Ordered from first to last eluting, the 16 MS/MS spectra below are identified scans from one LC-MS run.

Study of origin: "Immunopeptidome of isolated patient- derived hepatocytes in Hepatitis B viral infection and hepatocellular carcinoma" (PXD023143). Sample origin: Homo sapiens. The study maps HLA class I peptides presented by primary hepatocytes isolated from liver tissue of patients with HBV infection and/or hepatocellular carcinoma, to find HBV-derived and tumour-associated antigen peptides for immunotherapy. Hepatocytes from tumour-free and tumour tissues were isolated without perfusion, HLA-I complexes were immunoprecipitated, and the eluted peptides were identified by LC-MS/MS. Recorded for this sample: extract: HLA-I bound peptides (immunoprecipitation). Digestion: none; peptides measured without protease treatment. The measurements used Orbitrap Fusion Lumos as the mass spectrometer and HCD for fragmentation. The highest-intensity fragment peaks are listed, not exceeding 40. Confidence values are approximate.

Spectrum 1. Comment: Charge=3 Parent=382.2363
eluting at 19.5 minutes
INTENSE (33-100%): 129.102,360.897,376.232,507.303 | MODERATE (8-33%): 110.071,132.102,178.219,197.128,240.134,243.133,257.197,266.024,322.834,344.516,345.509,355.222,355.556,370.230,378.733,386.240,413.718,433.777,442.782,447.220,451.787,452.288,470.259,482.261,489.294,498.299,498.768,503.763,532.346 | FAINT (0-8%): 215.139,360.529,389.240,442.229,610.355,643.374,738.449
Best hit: KKEKLEKEL
Estimated probability: 0.98
Other possibilities: none found
Mods: none | Bond coverage: 5 of 8 | Neutral mass: 1143.687 Da
Fragment assignments:
- b2++, 129.102
- y1, 132.102
- y2-H2O, 243.133
- b2, 257.197
- prec-H2O+++, 376.232
- b6++, 378.733
- b3, 386.240
- y3, 389.240
- b7-H2O++, 433.777
- b7++, 442.782
- b8-H2O++, 498.299
- b8++, 507.303
- b6-H2O, 738.449

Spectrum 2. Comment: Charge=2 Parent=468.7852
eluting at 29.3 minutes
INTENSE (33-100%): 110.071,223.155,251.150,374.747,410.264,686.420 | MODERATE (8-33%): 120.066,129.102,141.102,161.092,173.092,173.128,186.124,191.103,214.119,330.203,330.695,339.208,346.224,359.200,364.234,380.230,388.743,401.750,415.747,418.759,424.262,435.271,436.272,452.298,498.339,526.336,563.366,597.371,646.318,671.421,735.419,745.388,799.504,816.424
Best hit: HLIAKNVAA
Estimated probability: 0.99
Other possibilities: none found
Mods: none | Bond coverage: 8 of 8 | Neutral mass: 935.556 Da
Fragment assignments:
- Imm-H, 110.071
- y2, 161.092
- internal-NV-CO, 186.124
- internal-NV, 214.119
- a2, 223.155
- b2, 251.150
- b6-H2O++, 330.203
- b6-NH3++, 330.695
- b6++, 339.208
- b3-H2O, 346.224
- b3, 364.234
- b7-NH3++, 380.230
- b7++, 388.743
- b8-NH3++, 415.747
- b8++, 424.262
- b4, 435.271
- b5, 563.366
- y7, 686.420
- y8, 799.504

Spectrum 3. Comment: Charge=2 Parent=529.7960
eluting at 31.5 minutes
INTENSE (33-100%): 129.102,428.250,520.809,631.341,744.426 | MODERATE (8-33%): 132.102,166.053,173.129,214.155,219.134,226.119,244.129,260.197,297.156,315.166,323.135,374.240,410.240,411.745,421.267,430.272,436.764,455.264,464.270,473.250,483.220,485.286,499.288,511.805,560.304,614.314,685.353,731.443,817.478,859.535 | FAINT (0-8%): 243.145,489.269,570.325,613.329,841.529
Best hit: ADKIAADNKL
Estimated probability: 0.99
Other possibilities: none found
Mods: none | Bond coverage: 8 of 9 | Neutral mass: 1057.577 Da
Fragment assignments:
- y1, 132.102
- internal-NK, 243.145
- internal-DK, 244.129
- y2, 260.197
- b3-H2O, 297.156
- b3, 315.166
- y3, 374.240
- b4-H2O, 410.240
- b4, 428.250
- y8++, 436.764
- y4, 489.269
- b5, 499.288
- y5, 560.304
- b6, 570.325
- y6-H2O, 613.329
- y6-NH3, 614.314
- y6, 631.341
- b7, 685.353
- y7, 744.426

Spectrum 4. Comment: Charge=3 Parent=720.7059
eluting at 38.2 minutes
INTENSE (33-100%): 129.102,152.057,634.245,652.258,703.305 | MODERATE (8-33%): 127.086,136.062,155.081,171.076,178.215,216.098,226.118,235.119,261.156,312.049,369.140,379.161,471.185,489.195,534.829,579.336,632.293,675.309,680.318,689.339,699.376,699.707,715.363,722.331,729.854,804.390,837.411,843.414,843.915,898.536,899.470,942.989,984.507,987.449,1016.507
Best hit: KM[Oxidation]SMANRGQNQPVLNITNK
Estimated probability: 0.85
Other possibilities: none found
Mods: oxidation on M2 | Bond coverage: 8 of 18 | Neutral mass: 2159.096 Da
Fragment assignments:
- y1-H2O, 129.102
- y2, 261.156
- b12++, 680.318
- prec-CH4SO+++, 699.376
- b13++, 729.854
- b15++, 843.414
- b15++ isotope, 843.915
- y8, 898.536
- y16++, 899.470
- y17++, 942.989
- y18-CH4SO++, 984.507
- y18++, 1016.507

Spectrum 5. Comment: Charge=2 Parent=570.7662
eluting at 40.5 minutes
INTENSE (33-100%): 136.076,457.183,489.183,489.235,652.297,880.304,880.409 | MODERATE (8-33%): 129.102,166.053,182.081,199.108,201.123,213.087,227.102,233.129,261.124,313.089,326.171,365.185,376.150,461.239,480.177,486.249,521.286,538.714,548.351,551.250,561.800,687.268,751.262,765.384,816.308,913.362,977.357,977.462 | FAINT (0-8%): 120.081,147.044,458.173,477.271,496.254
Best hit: YPDITGEKAM[Oxidation]
Estimated probability: 0.99
Other possibilities: none found
Mods: oxidation on M10 | Bond coverage: 7 of 9 | Neutral mass: 1139.518 Da
Fragment assignments:
- Imm-Y, 136.076
- y1, 166.053
- internal-PD, 213.087
- a2, 233.129
- b2, 261.124
- internal-PDI, 326.171
- y3, 365.185
- b3, 376.150
- a4, 461.239
- b4, 489.235
- y5, 551.250
- y6, 652.297
- y7, 765.384
- y8, 880.409
- y9, 977.462

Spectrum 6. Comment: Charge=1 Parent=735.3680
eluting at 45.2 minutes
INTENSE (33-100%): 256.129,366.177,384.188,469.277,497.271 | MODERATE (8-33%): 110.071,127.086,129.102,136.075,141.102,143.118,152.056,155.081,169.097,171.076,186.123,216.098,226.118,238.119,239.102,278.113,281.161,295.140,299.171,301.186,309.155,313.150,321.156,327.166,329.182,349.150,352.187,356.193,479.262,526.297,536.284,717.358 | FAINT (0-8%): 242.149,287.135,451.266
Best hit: PASAGIGY
Estimated probability: 0.99
Other possibilities: none found
Mods: none | Bond coverage: 5 of 7 | Neutral mass: 734.361 Da
Fragment assignments:
- Imm-Y, 136.075
- a2, 141.102
- b2, 169.097
- internal-SAG, 216.098
- y2, 239.102
- internal-AGI, 242.149
- b3, 256.129
- internal-ASAG, 287.135
- a4, 299.171
- b4-H2O, 309.155
- b4, 327.166
- internal-SAGI, 329.182
- y3, 352.187
- a5, 356.193
- b5-H2O, 366.177
- b5, 384.188
- a6, 469.277
- b6-H2O, 479.262
- b6, 497.271
- b7-H2O, 536.284
- prec-H2O, 717.358

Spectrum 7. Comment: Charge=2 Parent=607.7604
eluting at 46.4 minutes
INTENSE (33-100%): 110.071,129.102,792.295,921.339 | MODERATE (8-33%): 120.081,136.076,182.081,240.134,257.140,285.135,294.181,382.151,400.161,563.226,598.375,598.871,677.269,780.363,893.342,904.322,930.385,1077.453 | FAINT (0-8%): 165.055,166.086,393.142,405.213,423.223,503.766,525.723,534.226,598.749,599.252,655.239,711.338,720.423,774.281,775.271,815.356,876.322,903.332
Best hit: HFDYNDEKF
Estimated probability: 0.99
Other possibilities: none found
Mods: none | Bond coverage: 8 of 8 | Neutral mass: 1213.506 Da
Fragment assignments:
- Imm-H, 110.071
- Imm-F, 120.081
- Imm-Y, 136.076
- y1, 166.086
- a2, 257.140
- b2, 285.135
- y2, 294.181
- b3-H2O, 382.151
- internal-DYN, 393.142
- b3, 400.161
- y3-H2O, 405.213
- y3, 423.223
- b4, 563.226
- prec-H2O++, 598.749
- prec-NH3++, 599.252
- b5, 677.269
- b6-H2O, 774.281
- b6-NH3, 775.271
- b6, 792.295
- y6, 815.356
- a7, 893.342
- b7-H2O, 903.332
- b7, 921.339
- y7, 930.385
- y8, 1077.453

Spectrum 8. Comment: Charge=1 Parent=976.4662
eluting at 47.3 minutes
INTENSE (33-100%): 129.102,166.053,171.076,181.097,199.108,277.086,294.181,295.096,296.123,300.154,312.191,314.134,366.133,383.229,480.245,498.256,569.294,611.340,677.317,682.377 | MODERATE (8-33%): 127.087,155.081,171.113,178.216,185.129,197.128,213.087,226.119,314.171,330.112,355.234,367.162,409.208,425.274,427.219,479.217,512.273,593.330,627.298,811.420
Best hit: IADPTLAEM[Oxidation]
Estimated probability: 0.99
Other possibilities: none found
Mods: oxidation on M9 | Bond coverage: 6 of 8 | Neutral mass: 975.459 Da
Fragment assignments:
- y1, 166.053
- b2, 185.129
- y2-H2O, 277.086
- internal-PTL-H2O, 294.181
- y2, 295.096
- internal-DPT-H2O, 296.123
- b3, 300.154
- internal-PTL, 312.191
- internal-DPT, 314.134
- internal-LAE, 314.171
- y3, 366.133
- internal-PTLA, 383.229
- internal-DPTL, 427.219
- y4, 479.217
- b5-H2O, 480.245
- b5, 498.256
- internal-PTLAE, 512.273
- b6-H2O, 593.330
- b6, 611.340
- y6, 677.317
- b7, 682.377
- b8, 811.420

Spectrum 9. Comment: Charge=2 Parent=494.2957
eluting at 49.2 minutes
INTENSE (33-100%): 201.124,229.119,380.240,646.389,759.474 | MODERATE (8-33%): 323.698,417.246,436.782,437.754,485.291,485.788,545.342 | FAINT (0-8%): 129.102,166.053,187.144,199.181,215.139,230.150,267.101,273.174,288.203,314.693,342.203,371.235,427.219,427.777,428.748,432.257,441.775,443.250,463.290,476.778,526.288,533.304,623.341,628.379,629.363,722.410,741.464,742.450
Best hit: DLLTKERL
Estimated probability: 0.99
Other possibilities: none found
Mods: none | Bond coverage: 7 of 7 | Neutral mass: 986.577 Da
Fragment assignments:
- internal-LT-CO, 187.144
- a2, 201.124
- internal-LT, 215.139
- b2, 229.119
- internal-TK, 230.150
- y4++, 273.174
- y2, 288.203
- y5-H2O++, 314.693
- y5++, 323.698
- b3, 342.203
- y6-H2O++, 371.235
- y6++, 380.240
- y3, 417.246
- y7-H2O++, 427.777
- b7++, 428.748
- y7++, 436.782
- b4, 443.250
- prec-H2O++, 485.291
- prec-H2O++ isotope, 485.788
- y4, 545.342
- y5-H2O, 628.379
- y5-NH3, 629.363
- y5, 646.389
- y6-H2O, 741.464
- y6-NH3, 742.450
- y6, 759.474

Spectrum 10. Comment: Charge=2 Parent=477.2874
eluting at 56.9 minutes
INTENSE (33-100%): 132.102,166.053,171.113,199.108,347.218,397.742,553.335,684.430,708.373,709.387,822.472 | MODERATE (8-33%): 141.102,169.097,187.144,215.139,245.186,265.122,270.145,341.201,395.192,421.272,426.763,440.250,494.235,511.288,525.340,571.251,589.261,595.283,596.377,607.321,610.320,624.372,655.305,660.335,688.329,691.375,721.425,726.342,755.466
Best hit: TPAPKDVLL
Estimated probability: 0.99
Other possibilities: none found
Mods: none | Bond coverage: 6 of 8 | Neutral mass: 952.560 Da
Fragment assignments:
- y1, 132.102
- internal-PA-CO, 141.102
- internal-PA, 169.097
- a2, 171.113
- b2, 199.108
- y2, 245.186
- b3, 270.145
- y8++, 426.763
- internal-PKDV, 440.250
- internal-PKDVL, 553.335
- b6, 610.320
- y6, 684.430
- b7-H2O, 691.375
- b7, 709.387
- y7, 755.466
- b8, 822.472

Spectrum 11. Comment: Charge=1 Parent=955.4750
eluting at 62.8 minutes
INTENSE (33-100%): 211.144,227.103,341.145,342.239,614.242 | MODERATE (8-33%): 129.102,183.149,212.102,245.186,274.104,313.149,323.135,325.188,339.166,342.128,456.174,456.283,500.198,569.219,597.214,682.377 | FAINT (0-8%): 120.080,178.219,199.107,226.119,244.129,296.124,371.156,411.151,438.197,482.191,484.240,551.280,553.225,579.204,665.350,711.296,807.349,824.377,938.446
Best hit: SADPENPLL
Estimated probability: 0.99
Other possibilities: none found
Mods: none | Bond coverage: 6 of 8 | Neutral mass: 954.468 Da
Fragment assignments:
- y2, 245.186
- b3, 274.104
- internal-PEN-H2O, 323.135
- internal-NPL, 325.188
- internal-PEN, 341.145
- internal-DPE, 342.128
- y3, 342.239
- b4, 371.156
- internal-PENP, 438.197
- internal-DPEN, 456.174
- y4, 456.283
- b5-H2O, 482.191
- b5, 500.198
- internal-PENPL, 551.280
- b6-NH3, 597.214
- b6, 614.242
- y6-NH3, 665.350
- y6, 682.377
- b7, 711.296
- b8-NH3, 807.349
- b8, 824.377
- prec-NH3, 938.446

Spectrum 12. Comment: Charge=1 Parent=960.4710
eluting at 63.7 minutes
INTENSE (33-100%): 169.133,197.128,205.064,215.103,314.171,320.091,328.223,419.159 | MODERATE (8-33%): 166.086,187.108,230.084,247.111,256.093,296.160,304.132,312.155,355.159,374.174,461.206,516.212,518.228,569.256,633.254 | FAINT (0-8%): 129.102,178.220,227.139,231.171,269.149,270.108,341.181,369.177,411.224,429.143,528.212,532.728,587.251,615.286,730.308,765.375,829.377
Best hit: DVVM[Oxidation]GDPVL
Estimated probability: 0.99
Other possibilities: none found
Mods: oxidation on M4 | Bond coverage: 7 of 8 | Neutral mass: 959.464 Da
Fragment assignments:
- a2, 187.108
- b2, 215.103
- y2, 231.171
- internal-GDP, 270.108
- internal-VM[Oxidation]G, 304.132
- internal-DPV, 312.155
- b3, 314.171
- internal-M[Oxidation]GD, 320.091
- y3, 328.223
- internal-GDPV, 369.177
- internal-VM[Oxidation]GD, 419.159
- b4, 461.206
- b5, 518.228
- b6-CH4SO, 569.256
- b6, 633.254
- b7, 730.308
- b8-CH4SO, 765.375
- b8, 829.377

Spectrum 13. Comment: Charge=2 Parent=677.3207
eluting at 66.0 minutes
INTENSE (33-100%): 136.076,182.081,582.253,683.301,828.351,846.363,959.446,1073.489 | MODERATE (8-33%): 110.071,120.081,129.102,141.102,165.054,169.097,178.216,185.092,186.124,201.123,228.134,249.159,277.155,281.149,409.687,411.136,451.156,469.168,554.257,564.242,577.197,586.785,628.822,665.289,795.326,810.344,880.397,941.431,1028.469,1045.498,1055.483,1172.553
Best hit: ESDHLTYLNVY
Estimated probability: 0.99
Other possibilities: none found
Mods: none | Bond coverage: 7 of 10 | Neutral mass: 1352.627 Da
Fragment assignments:
- Imm-H, 110.071
- Imm-Y, 136.076
- y1, 182.081
- internal-LN, 228.134
- internal-YL-CO, 249.159
- internal-YL, 277.155
- y2, 281.149
- b4-H2O, 451.156
- b4, 469.168
- a5, 554.257
- b5-H2O, 564.242
- b5, 582.253
- b10++, 586.785
- b6-H2O, 665.289
- b6, 683.301
- b7-H2O, 828.351
- b7, 846.363
- b8-H2O, 941.431
- b8, 959.446
- a9, 1045.498
- b9-H2O, 1055.483
- b9, 1073.489
- b10, 1172.553

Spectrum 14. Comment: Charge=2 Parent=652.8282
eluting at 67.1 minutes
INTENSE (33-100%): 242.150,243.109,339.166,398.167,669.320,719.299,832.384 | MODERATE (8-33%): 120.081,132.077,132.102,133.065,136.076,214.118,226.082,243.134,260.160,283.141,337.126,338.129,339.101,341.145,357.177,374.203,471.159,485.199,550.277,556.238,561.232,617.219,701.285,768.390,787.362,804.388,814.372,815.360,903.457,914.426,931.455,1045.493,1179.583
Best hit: YPANDSALVNQL
Estimated probability: 0.99
Other possibilities: none found
Mods: none | Bond coverage: 6 of 11 | Neutral mass: 1303.642 Da
Fragment assignments:
- y1, 132.102
- Imm-Y, 136.076
- internal-VN, 214.118
- y2-H2O, 242.150
- internal-NQ, 243.109
- y2-NH3, 243.134
- y2, 260.160
- internal-PAN, 283.141
- y3-NH3, 357.177
- y3, 374.203
- internal-PAND, 398.167
- internal-PANDS, 485.199
- internal-PANDSA, 556.238
- b5, 561.232
- b7-H2O, 701.285
- b7, 719.299
- a8, 804.388
- b8-H2O, 814.372
- b8-NH3, 815.360
- b8, 832.384
- a9, 903.457
- b9-NH3, 914.426
- b9, 931.455
- b10, 1045.493

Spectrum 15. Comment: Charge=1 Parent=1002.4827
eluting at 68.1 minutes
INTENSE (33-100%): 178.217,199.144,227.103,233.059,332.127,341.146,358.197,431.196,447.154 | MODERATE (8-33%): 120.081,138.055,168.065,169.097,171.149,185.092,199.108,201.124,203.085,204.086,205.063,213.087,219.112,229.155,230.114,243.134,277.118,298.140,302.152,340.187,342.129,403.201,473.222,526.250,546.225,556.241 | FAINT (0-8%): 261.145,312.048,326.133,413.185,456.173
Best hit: VVCEVDPEL
Estimated probability: 0.99
Other possibilities: none found
Mods: none | Bond coverage: 6 of 8 | Neutral mass: 1001.475 Da
Fragment assignments:
- a2, 171.149
- b2, 199.144
- y2-H2O, 243.134
- y2, 261.145
- b3, 302.152
- internal-VCE, 332.127
- y3-H2O, 340.187
- internal-DPE, 342.129
- y3, 358.197
- a4, 403.201
- b4-H2O, 413.185
- b4, 431.196
- internal-CEVD, 447.154
- y4, 473.222

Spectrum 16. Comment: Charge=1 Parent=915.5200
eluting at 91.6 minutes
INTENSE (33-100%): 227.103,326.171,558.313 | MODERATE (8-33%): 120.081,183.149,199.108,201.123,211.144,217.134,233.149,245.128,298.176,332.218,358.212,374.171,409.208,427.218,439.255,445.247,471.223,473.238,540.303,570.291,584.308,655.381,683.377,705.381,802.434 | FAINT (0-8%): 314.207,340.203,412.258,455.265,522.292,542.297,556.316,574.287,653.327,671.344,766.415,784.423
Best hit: LPFPEVTL
Estimated probability: 0.99
Other possibilities: none found
Mods: none | Bond coverage: 7 of 7 | Neutral mass: 914.513 Da
Fragment assignments:
- Imm-F, 120.081
- a2, 183.149
- internal-PE-CO, 199.108
- internal-VT, 201.123
- b2, 211.144
- internal-PF-CO, 217.134
- internal-PE, 227.103
- y2, 233.149
- internal-PF, 245.128
- y3-H2O, 314.207
- internal-PEV, 326.171
- y3, 332.218
- b3, 358.212
- internal-FPE, 374.171
- internal-PEVT, 427.218
- b4, 455.265
- internal-PFPE, 471.223
- internal-FPEV, 473.238
- y5-H2O, 540.303
- a5, 556.316
- y5, 558.313
- internal-PFPEV, 570.291
- b5, 584.308
- a6, 655.381
- internal-PFPEVT, 671.344
- b6, 683.377
- y6, 705.381
- b7-H2O, 766.415
- b7, 784.423
- y7, 802.434